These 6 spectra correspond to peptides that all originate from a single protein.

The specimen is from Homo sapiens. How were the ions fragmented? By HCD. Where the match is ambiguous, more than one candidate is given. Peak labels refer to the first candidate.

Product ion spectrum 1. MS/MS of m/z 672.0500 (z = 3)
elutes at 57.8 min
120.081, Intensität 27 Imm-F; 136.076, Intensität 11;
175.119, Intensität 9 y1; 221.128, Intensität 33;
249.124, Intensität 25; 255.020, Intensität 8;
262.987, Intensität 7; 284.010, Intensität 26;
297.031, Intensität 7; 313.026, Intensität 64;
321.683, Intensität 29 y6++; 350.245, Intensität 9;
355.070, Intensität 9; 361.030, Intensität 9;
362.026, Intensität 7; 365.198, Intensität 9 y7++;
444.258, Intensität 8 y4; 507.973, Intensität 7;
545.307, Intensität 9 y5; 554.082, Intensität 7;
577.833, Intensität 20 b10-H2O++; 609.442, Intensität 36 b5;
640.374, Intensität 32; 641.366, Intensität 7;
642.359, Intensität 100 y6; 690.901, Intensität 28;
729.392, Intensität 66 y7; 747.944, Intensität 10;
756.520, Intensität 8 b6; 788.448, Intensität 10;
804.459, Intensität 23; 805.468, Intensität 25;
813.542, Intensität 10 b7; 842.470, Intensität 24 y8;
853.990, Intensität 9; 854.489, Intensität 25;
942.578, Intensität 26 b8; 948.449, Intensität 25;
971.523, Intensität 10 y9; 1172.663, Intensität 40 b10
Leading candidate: RILLLFGETELSPTATPR (prob. 99%)

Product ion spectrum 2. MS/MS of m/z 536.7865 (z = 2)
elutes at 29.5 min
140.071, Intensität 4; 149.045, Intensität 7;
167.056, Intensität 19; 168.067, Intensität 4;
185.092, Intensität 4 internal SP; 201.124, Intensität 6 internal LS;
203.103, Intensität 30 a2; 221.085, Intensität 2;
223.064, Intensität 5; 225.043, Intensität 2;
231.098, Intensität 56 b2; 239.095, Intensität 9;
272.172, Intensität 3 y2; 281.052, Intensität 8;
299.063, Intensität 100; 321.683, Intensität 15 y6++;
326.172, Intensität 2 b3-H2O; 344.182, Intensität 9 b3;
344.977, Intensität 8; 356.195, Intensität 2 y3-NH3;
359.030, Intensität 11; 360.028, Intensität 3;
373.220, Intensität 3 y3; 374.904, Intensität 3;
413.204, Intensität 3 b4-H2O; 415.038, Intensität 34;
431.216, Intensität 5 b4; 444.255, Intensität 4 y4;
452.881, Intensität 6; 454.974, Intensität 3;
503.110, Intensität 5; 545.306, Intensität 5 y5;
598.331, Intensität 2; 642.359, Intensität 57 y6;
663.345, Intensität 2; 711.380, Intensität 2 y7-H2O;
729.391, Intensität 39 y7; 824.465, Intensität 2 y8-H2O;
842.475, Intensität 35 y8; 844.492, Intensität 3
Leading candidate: TELSPTATPR (prob. 99%)

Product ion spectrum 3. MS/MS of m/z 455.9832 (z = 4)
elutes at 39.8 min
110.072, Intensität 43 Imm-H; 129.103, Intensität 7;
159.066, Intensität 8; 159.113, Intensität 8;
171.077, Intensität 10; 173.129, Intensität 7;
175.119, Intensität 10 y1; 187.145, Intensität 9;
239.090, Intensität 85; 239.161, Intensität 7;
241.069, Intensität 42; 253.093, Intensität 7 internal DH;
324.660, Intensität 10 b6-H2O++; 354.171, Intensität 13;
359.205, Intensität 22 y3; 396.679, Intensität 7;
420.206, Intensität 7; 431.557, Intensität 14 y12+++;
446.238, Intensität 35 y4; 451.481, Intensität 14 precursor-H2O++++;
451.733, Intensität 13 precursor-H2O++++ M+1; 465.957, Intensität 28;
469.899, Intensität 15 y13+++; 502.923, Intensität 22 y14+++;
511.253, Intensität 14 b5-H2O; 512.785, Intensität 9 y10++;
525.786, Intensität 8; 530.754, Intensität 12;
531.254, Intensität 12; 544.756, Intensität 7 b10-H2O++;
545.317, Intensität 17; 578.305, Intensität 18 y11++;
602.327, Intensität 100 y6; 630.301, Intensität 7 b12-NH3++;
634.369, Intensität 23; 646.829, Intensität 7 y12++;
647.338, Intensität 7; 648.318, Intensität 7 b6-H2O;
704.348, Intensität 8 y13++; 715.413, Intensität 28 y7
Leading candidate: QSVVDHMATHLGVSPSR (prob. 99%)

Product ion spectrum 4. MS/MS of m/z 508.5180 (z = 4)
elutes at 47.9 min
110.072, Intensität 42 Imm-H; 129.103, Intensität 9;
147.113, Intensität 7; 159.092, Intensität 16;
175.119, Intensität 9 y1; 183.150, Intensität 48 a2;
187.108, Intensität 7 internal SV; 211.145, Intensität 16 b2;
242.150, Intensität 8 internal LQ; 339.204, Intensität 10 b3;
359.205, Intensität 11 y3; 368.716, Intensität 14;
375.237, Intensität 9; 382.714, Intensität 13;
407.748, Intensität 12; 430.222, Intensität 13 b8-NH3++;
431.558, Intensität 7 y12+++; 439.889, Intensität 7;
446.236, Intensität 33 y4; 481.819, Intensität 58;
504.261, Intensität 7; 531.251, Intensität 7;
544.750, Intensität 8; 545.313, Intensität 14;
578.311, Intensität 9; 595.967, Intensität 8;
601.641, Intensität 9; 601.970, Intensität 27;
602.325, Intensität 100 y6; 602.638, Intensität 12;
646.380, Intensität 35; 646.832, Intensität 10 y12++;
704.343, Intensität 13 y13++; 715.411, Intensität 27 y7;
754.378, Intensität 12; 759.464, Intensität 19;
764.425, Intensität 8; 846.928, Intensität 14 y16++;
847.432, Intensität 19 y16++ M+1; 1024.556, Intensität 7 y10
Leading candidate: PLQSVVDHMATHLGVSPSR (prob. 99%)

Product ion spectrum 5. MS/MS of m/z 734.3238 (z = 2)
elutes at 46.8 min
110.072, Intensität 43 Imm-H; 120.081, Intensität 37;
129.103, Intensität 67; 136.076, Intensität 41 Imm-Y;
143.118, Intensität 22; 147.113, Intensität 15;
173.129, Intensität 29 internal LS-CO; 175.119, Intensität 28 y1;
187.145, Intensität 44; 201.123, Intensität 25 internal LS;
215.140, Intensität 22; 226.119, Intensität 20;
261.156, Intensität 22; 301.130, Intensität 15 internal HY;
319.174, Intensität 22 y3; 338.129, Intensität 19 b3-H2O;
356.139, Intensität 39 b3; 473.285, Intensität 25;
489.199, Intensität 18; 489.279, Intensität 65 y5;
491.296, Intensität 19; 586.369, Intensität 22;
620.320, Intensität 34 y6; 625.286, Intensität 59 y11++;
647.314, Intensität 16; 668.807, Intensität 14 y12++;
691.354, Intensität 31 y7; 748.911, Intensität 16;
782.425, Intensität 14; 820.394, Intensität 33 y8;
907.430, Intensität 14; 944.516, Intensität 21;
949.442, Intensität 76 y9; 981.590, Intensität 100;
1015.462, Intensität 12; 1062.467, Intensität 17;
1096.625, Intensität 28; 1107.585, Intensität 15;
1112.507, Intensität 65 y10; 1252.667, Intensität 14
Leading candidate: MSHYEEAMGLSGR (prob. 99%)

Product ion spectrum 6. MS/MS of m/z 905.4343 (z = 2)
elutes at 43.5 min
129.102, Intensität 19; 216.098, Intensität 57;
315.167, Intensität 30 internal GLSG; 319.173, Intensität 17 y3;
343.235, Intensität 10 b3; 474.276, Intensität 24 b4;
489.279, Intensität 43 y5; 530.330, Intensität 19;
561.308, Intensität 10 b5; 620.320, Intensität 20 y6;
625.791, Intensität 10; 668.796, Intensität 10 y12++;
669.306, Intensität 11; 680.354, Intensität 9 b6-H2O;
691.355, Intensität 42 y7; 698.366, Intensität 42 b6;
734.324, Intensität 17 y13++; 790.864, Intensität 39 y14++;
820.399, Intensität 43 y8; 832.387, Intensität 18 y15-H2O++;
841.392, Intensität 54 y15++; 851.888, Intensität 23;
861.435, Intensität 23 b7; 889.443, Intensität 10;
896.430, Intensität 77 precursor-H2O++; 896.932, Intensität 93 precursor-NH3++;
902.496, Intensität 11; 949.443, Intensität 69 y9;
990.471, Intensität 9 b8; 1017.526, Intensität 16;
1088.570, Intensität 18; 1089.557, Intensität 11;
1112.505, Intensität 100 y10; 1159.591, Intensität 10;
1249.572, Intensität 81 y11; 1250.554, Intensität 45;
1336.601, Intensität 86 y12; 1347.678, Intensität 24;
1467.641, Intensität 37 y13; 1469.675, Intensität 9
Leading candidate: KTLMSHYEEAMGLSGR (prob. 99%)

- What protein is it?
  NFATC2-interacting protein (NFATC2IP, Q8NCF5).

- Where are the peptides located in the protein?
  PLQSVVDHMATHLGVSPSR (285-303), QSVVDHMATHLGVSPSR (287-303), RILLLFGETELSPTATPR (303-320), TELSPTATPR (311-320), KTLMSHYEEAMGLSGR (372-387), MSHYEEAMGLSGR (375-387).

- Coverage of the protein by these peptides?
  52 of 419 amino acid residues (12%).